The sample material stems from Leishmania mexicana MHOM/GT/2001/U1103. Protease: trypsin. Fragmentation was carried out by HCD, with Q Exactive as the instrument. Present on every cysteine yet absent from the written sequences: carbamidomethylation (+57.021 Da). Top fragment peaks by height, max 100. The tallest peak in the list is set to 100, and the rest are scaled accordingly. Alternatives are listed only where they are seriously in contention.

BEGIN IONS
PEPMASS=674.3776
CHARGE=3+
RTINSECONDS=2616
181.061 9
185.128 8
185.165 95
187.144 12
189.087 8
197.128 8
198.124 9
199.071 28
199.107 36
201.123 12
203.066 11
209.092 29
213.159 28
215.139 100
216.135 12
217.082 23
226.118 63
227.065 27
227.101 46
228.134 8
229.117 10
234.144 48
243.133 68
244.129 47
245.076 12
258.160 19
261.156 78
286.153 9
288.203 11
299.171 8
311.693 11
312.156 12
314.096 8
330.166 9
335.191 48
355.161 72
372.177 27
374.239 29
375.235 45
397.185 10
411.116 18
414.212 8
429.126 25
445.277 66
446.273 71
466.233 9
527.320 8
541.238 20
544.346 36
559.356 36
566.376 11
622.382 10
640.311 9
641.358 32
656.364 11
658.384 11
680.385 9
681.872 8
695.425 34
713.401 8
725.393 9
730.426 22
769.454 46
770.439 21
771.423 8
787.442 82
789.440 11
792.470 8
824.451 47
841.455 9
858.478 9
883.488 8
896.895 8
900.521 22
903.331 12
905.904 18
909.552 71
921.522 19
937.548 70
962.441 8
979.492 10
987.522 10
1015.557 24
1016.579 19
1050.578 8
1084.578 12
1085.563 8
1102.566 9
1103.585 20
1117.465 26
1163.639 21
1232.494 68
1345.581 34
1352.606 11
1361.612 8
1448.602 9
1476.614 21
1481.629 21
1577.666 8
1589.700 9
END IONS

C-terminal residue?
Lysine [K].

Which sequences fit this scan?
LEELRKPAPEQWVALNK (99%)

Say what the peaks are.
215.14 -> a2 | 243.13 -> b2 | 244.13 -> y2-NH3 | 261.16 -> y2 | 299.17 -> int ALN | 355.16 -> int PEQ | 372.18 -> b3 | 374.24 -> y3 | 414.21 -> int QWV | 445.28 -> y4 | 527.32 -> y5-NH3 | 541.24 -> int PEQW | 544.35 -> y5 | 640.31 -> int PEQWV | 641.36 -> b5 | 681.87 -> y12-H2O 2+ | 713.40 -> y6-NH3 | 730.43 -> y6 | 769.45 -> b6 | 824.45 -> b14 2+ | 841.46 -> y7-NH3 | 858.48 -> y7 | 909.55 -> a8 | 937.55 -> b8 | 987.52 -> y8 | 1016.58 -> b9-H2O | 1084.58 -> y9 | 1163.64 -> b10

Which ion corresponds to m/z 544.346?
Peak m/z 544.346 -> y5: the last 5 residues (VALNK), charge 1+.

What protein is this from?
Dynein heavy chain (LMXM_13_1650, E9API9), residues 1227 to 1243.

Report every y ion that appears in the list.
y2, y3, y4, y5, y6, y7, y8 and y9.

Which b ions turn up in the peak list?
b2, b3, b5, b6, b8, b10 and b14.